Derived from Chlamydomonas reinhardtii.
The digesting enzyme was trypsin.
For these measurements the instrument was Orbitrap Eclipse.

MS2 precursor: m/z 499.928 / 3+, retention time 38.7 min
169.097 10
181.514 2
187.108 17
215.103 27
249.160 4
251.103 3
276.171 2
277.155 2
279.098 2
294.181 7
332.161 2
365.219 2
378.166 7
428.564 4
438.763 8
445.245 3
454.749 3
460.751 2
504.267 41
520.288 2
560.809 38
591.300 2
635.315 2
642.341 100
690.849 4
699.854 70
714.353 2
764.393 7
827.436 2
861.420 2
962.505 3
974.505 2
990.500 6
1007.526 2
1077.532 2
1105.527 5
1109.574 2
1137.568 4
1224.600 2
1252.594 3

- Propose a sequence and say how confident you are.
  VDYLSRPGASSAFK - secure

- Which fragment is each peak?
  - 642.34: y12²⁺
- 699.85: y13²⁺
- 504.27: y10²⁺
- 560.81: y11²⁺
- 215.10: b2
- 187.11: a2
- 294.18: y2
- 378.17: b3
- 764.39: y8
- 990.50: y10-NH3
- 690.85: y13-H2O²⁺
- 428.56: y12³⁺
- 251.10: int(DY-CO)
- 279.10: int(DY)
- 520.29: int(YLSR)
- 1007.53: y10
- 460.75: y9²⁺
- 277.16: y2-NH3
- 276.17: y2-H2O
- 365.22: y3